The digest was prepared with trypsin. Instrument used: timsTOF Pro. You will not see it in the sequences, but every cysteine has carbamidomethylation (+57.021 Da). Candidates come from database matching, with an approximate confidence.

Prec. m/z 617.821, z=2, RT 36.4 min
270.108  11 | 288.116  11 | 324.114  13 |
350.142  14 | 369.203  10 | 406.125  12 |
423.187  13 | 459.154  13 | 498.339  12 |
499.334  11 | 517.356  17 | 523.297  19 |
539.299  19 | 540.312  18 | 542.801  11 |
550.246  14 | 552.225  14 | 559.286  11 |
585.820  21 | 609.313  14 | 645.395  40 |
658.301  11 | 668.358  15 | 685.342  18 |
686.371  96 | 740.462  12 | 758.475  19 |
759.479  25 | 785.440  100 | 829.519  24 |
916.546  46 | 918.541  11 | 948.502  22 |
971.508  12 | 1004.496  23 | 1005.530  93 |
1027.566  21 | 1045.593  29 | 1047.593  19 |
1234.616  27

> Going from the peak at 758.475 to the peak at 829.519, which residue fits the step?
The gap amounts to 71.044; the matching residue is alanine (A) at residue mass 71.037.

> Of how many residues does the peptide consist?
It has 10 residues.

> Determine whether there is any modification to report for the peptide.
Affirmative: acetylation on the N-terminus and oxidation on M1.

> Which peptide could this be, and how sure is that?
1) [Acetyl]-M[Oxidation]ESALEQLKK (almost certain)

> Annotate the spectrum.
b3: 406.13
b4-H2O: 459.15
y4-H2O: 498.34
y9++: 523.30
precursor-CH4SO++: 585.82
precursor-NH3++: 609.31
y5: 645.40
y6-H2O: 740.46
y6: 758.48
y7: 829.52
y8: 916.55
y9-H2O: 1027.57
y9: 1045.59